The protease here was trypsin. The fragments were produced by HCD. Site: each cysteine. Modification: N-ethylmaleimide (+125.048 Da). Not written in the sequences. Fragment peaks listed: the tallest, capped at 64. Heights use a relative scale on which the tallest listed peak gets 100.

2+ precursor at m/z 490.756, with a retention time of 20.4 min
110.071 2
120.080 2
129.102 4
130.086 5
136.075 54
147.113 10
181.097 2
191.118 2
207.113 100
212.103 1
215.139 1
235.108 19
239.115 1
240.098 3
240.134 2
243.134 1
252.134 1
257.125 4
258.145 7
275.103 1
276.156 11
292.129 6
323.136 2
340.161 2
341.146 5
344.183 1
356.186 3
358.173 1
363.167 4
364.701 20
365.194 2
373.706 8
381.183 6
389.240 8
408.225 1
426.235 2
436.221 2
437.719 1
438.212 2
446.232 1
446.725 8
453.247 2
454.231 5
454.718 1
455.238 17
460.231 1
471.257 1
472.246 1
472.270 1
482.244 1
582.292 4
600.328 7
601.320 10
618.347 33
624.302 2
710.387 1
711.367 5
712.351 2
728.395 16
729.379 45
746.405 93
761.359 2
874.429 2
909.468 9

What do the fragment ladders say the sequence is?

For the precursor at m/z 490.756 in charge state 2+, the neutral mass is 979.497 Da.

Here is the y series, read from the C-terminus and starting from water plus a proton (19.018):
y1 147.113: +128.095 = K
y2 276.156: +129.043 = E
y3 389.240: +113.084 = L/I
y5 618.347: +229.107 = a gap, perhaps Q + T
y6 746.405: +128.058 = Q
y7 909.468: +163.063 = Y
The last y ion falls 71.04 short of MH+, which corresponds to A

b-ion series, N-terminus onward, starting at 1.007 (a proton):
b2 235.108: +234.101 = a gap, perhaps A + Y, or F + S, or H + P
b3 363.167: +128.059 = Q

Reading, N- to C-terminus: AYQ[gap 229.107]LEK (unresolved stretches are given as masses). I and L are not distinguished.

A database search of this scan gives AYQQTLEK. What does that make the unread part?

229.107: QT, 229.106 by calculation
Whole peptide: calculated 979.497 Da, measured 979.497.

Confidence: near certain, 99%
Assignments: 129.102 = y1-H2O, 130.086 = y1-NH3, 136.075 = imm(Y), 147.113 = y1, 207.113 = a2, 215.139 = internal TL, 235.108 = b2, 243.134 = internal LE, 257.125 = internal QQ, 258.145 = y2-H2O, 276.156 = y2, 292.129 = internal YQ, 340.161 = internal QQT-H2O, 344.183 = internal TLE, 358.173 = internal QQT, 363.167 = b3, 364.701 = y6-H2O++, 365.194 = y6-NH3++, 373.706 = y6++, 389.240 = y3, 446.232 = y7-H2O++, 446.725 = y7-NH3++, 455.238 = y7++, 471.257 = internal QQTL, 482.244 = precursor-NH3++, 601.320 = y5-NH3, 618.347 = y5, 728.395 = y6-H2O, 729.379 = y6-NH3, 746.405 = y6, 909.468 = y7